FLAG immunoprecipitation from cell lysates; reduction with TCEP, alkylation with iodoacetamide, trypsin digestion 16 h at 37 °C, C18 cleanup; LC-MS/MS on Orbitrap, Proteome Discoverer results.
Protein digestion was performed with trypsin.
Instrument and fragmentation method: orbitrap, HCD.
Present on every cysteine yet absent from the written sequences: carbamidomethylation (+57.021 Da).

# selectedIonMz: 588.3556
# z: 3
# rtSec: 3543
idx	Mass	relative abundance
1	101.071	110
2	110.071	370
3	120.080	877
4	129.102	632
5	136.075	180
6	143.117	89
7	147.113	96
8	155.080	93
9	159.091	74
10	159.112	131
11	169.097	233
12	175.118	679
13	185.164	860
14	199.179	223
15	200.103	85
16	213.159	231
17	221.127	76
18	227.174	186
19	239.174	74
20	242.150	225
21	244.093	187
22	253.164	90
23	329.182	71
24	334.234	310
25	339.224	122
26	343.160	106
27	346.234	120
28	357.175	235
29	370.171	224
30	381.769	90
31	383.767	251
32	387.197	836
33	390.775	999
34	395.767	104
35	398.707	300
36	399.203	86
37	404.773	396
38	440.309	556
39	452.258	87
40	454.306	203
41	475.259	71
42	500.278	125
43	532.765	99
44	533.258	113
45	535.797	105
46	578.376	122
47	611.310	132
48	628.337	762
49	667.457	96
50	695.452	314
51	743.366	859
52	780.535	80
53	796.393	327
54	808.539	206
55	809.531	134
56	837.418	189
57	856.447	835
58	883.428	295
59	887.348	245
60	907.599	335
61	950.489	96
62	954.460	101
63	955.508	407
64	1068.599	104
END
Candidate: LRKPTVLVIDQIPDR [confident]
Theoretical neutral mass: 1762.0465 Da | Precursor error: -0.9 ppm | Share of listed intensity explained: 52% | Bonds covered: 8 of 14 | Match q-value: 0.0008 | Precursor neutral mass: 1762.045 Da
Ion assignments: 101.071 imm Q, 175.118 y1, 185.164 int(VL-28), 213.159 int(VL), 242.150 int(QI), 244.093 int(DQ), 253.164 b2-17, 339.224 b6-18^2+, 357.175 int(IDQ), 370.171 y3-17, 387.197 y3, 395.767 b7-18^2+, 404.773 b7^2+, 454.306 b8^2+, 500.278 y4, 578.376 b5-18, 611.310 y5-17, 628.337 y5, 667.457 a6, 695.452 b6, 743.366 y6, 808.539 b7, 856.447 y7, 907.599 b8, 955.508 y8, 1068.599 y9